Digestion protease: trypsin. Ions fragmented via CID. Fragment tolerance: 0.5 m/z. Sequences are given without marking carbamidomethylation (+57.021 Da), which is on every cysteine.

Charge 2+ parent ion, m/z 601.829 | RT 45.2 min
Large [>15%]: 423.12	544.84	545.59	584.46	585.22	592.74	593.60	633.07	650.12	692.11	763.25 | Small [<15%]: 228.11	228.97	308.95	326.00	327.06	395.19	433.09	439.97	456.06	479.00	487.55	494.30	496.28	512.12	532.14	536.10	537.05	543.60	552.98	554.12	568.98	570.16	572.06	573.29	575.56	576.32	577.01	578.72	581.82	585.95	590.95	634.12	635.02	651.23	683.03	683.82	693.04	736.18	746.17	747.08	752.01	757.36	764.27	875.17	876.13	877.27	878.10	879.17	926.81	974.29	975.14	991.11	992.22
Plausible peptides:
1) NPNNLNLYLK	99%
Mods: none | Cleavages seen: 7 of 9 | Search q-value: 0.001 | Precursor neutral mass: 1201.643 Da | Order taken from the database: Y8-K10
Ions assigned: 308.95 is b3-NH3; 326.00 is b3; 423.12 is y3; 439.97 is b4; 496.28 is y8 2+; 536.10 is y4; 544.84 is y9 2+; 552.98 is b5; 592.74 is parent-H2O 2+; 633.07 is y5-NH3; 634.12 is y5-NH3 iso1; 650.12 is y5 or b6-NH3; 746.17 is y6-NH3; 747.08 is y6-NH3 iso1; 763.25 is y6; 764.27 is y6 iso1; 877.27 is y7; 974.29 is y8-NH3